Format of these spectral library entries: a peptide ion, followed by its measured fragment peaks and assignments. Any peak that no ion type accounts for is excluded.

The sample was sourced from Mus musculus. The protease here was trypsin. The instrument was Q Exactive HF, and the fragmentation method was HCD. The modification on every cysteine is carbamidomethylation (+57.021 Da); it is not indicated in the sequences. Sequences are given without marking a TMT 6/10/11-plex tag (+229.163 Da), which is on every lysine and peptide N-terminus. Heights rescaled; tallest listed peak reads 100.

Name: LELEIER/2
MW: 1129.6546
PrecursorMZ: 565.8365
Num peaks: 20
158.092 19 y1-NH3
175.119 100 y1
215.139 15 internal-EL-CO
225.124 4 internal-EL-H2O
230.171 79 intact tag
243.134 22 internal-EL
287.135 6 y2-NH3
304.162 5 y2
315.259 17 a1
343.254 8 b1
417.246 24 y3
444.302 7 a2
472.297 48 b2
585.382 33 b3
642.346 5 y5-NH3
659.371 16 y5
686.428 16 a4
714.424 56 b4
788.413 7 y6
827.506 7 b5
P(correct): 99%

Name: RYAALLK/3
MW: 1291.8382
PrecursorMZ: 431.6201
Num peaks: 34
136.076 18 Imm-Y
157.133 7 internal-AL-CO
185.128 2 internal-AL
193.639 17 b1²⁺
207.113 2 internal-YA-CO
230.170 54 intact tag
235.108 4 internal-YA
275.171 2 b2²⁺
306.145 3 internal-YAA
310.689 4 b3²⁺
346.208 8 b4²⁺
359.249 2 y1-NH3
376.275 100 y1
386.271 11 b1
402.749 7 b5²⁺
459.291 2 b6²⁺
489.359 80 y2
532.308 45 b2-NH3
549.335 6 b2
592.376 6 a3
602.444 19 y3
603.345 72 b3-NH3
620.371 13 b3
663.414 18 a4
673.481 13 y4
674.382 72 b4-NH3
691.409 24 b4
744.518 4 y5
776.497 22 a5
787.466 16 b5-NH3
804.492 19 b5
889.583 13 a6
907.581 2 y6
917.576 4 b6
P(correct): 99%

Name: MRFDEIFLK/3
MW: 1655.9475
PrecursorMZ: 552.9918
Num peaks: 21
120.081 100 Imm-F
230.170 67 intact tag
259.160 21 b2²⁺
361.210 8 b1
376.276 80 y1
390.207 89 b4²⁺
454.729 28 b5²⁺
489.360 52 y2
500.285 22 b2-NH3
511.271 4 b6²⁺
584.804 4 b7²⁺
636.429 38 y3
647.355 12 b3-NH3
749.512 12 y4
762.381 54 b4-NH3
779.407 19 b4
880.455 4 a5
891.425 33 b5-NH3
908.450 28 b5
1004.510 9 b6-NH3
1021.535 12 b6
P(correct): 99%

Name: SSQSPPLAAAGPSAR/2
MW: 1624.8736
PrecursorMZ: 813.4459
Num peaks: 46
157.097 7 internal-SP-CO
158.093 11 y1-NH3
175.119 35 y1
183.149 3 internal-PL-CO
185.092 2 internal-SP
211.144 8 internal-PL
216.098 3 internal-SQ
229.130 3 y2-NH3
230.170 100 intact tag
246.156 9 y2
282.181 5 internal-PLA
289.207 18 a1
308.197 10 internal-PPL
317.202 31 b1
376.240 12 a2
379.234 15 internal-PPLA
386.224 4 b2-H2O
404.234 24 b2
413.214 13 y4-NH3
430.241 9 y4
450.271 14 internal-PPLAA
470.237 20 y5-NH3
487.263 16 y5
504.299 19 a3
514.282 4 b3-H2O
521.308 8 internal-PPLAAA
532.293 41 b3
541.273 3 y6-NH3
558.299 17 y6
591.331 29 a4
601.315 17 b4-H2O
612.311 3 y7-NH3
619.325 46 b4
629.337 4 y7
700.375 15 y8
898.517 5 a7
910.510 14 y10
926.514 4 b7
990.536 11 y11-NH3
997.549 4 b8
1007.563 51 y11
1068.589 9 b9
1094.594 11 y12
1139.628 3 b10
1222.650 4 y13
1309.682 13 y14
P(correct): 99%

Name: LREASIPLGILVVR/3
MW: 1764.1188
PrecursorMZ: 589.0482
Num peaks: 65
143.118 6 internal-LG-CO
157.109 4 y1-H2O
158.092 20 y1-NH3
171.113 7 internal-LG
171.149 7 internal-VV-CO
175.119 86 y1
183.149 57 internal-IP-CO
185.165 9 internal-LV-CO
199.144 7 internal-VV
211.144 18 internal-IP
213.160 9 internal-LV
227.176 6 internal-IL
230.170 10 intact tag
250.181 8 b2²⁺
257.161 28 y2-NH3
268.166 41 internal-PLG
274.187 15 y2
284.197 38 internal-LGI
314.703 8 b3²⁺
315.259 4 a1
343.254 8 b1
350.221 4 b4²⁺
356.229 10 y3-NH3
373.256 18 y3
381.250 25 internal-IPLG
383.265 15 internal-GILV
384.732 14 b5-H2O²⁺
393.737 31 b5²⁺
397.281 6 internal-LGIL
450.280 11 b6²⁺
469.313 6 y4-NH3
482.329 11 b2-NH3
486.340 32 y4
494.333 18 internal-PLGIL
498.805 13 b7²⁺
499.355 6 b2
555.348 5 b8²⁺
583.377 7 precursor-NH3³⁺
583.859 32 b9²⁺
593.402 7 internal-PLGILV
599.424 9 y5
611.372 27 b3-NH3
640.401 6 b10²⁺
656.445 100 y6
671.441 4 a4
682.409 22 b4-NH3
699.436 5 b4
758.473 22 a5
768.458 19 b5-H2O
769.439 30 b5-NH3
769.530 55 y7
786.468 37 b5
849.557 4 y8-NH3
866.582 97 y8
871.557 54 a6
881.539 4 b6-H2O
882.525 8 b6-NH3
899.552 25 b6
979.668 5 y9
1066.699 5 y10
1137.733 5 y11
1138.718 5 a9
1166.710 20 b9
1251.800 7 a10
1279.793 3 b10
P(correct): 99%